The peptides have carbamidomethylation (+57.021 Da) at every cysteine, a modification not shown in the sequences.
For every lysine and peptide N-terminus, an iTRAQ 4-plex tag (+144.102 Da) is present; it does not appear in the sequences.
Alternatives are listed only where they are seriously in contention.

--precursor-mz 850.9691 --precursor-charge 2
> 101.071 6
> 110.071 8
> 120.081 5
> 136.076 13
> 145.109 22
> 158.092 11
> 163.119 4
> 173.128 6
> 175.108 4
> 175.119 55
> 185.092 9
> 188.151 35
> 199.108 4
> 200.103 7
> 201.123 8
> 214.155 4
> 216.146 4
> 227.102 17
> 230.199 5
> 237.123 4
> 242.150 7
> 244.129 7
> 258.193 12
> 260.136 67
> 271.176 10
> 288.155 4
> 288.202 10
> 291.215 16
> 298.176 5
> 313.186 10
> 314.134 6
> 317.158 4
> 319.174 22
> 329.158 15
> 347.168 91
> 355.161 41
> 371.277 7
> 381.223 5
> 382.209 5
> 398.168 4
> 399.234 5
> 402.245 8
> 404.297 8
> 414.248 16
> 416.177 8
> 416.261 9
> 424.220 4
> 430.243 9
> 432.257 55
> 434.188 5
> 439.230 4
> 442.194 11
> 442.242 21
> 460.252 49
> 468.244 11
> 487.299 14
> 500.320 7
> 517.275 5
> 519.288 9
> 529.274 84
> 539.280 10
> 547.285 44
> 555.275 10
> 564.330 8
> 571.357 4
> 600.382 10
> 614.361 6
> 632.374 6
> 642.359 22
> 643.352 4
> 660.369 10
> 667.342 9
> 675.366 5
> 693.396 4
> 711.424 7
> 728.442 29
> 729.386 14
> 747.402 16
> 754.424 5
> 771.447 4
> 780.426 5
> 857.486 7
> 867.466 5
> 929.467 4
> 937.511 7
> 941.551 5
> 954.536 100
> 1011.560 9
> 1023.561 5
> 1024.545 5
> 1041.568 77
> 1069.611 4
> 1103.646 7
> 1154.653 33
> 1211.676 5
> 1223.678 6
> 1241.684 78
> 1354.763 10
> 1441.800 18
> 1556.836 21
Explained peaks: y1 175.119, y2 288.202, y3 416.261, y4 487.299, y5 600.382, y6 728.442, y7 857.486, y8 954.536, y9 1041.568, y10 1154.653, y11 1241.684, y12 1354.763, y13 1441.800, b1 260.136, b2 347.168, b3 460.252, b4 547.285, b5 660.369, b6 747.402, y1-NH3 158.092, y2-NH3 271.176, y3-NH3 399.234, y8-NH3 937.511, y9-H2O 1023.561, y9-NH3 1024.545, y11-H2O 1223.678, b2-H2O 329.158, b3-H2O 442.242, b4-H2O 529.274, b5-H2O 642.359, b6-H2O 729.386, a2 319.174, a3 432.257, a4 519.288, a5 632.374, int SI-CO 173.128, int SP 185.092, int PE-CO 199.108, int AQ 200.103, int SI 201.123, int QL-CO 214.155, int PE 227.102, int QL 242.150, int SIS 288.155, int LSP 298.176, int QLA 313.186, int SPE 314.134, int PEQ 355.161, int SPEQ 442.194, int PEQL 468.244, int PEQLA 539.280, int PEQLAQ 667.342, imm(Q) 101.071, whole tag 145.109
Leading candidate: DSISLSPEQLAQLR [0.99]
Formula: C70[13C]3H125N20[15N]O25
Calculated monoisotopic mass: 1699.9226 Da
Explained intensity: 78%
Backbone bonds with an ion: 13 of 13
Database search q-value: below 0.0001
From protein: Carbonic anhydrase 1 (Ca1, P13634)
Position in protein: 215-228
Precursor neutral mass: 1699.924 Da
Stretches of unproven order: none

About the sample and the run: The sample analysed here came from Mus musculus. Conditions of this sample: material: sperm; itraq mix: Cmtm4 knockout and wild type. Digestion protease: trypsin. Measured on Q Exactive.